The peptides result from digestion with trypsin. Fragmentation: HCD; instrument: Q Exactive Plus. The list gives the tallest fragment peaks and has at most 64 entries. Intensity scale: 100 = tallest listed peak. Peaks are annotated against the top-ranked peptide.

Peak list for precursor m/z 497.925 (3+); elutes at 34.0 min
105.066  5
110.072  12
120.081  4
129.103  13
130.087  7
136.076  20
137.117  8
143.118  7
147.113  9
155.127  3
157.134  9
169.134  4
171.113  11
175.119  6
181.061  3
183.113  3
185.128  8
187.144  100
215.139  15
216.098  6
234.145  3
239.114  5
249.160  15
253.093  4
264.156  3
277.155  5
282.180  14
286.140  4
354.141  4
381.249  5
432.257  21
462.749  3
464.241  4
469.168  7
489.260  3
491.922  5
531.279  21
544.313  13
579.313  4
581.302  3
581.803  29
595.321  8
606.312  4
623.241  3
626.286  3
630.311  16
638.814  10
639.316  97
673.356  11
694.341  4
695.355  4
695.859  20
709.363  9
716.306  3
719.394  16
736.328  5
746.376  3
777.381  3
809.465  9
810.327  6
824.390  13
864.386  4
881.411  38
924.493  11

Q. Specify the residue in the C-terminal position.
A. Arginine, i.e. R.

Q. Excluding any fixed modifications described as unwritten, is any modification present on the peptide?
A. Yes; a heavy SILAC label on K7 and a heavy SILAC label on R12.

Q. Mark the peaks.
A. {"y1": 185.128, "y2": 282.180, "y3": 381.249, "y4": 544.313, "y5": 673.356, "y6": 809.465, "y7": 924.493, "y7(2+)": 462.749, "y8(2+)": 531.279, "y9(2+)": 581.803, "y10(2+)": 639.316, "y11(2+)": 695.859, "y11(3+)": 464.241, "b2": 215.139, "y10-H2O(2+)": 630.311, "a2": 187.144, "p-H2O(3+)": 491.922, "int(TH)": 239.114, "int(HD)": 253.093, "int(DTH)": 354.141, "int(DTHD)": 469.168, "H immonium": 110.072, "Y immonium": 136.076}

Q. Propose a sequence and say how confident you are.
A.
- TLDTHDK(+8.01)EYVPR(+10.01) (99%)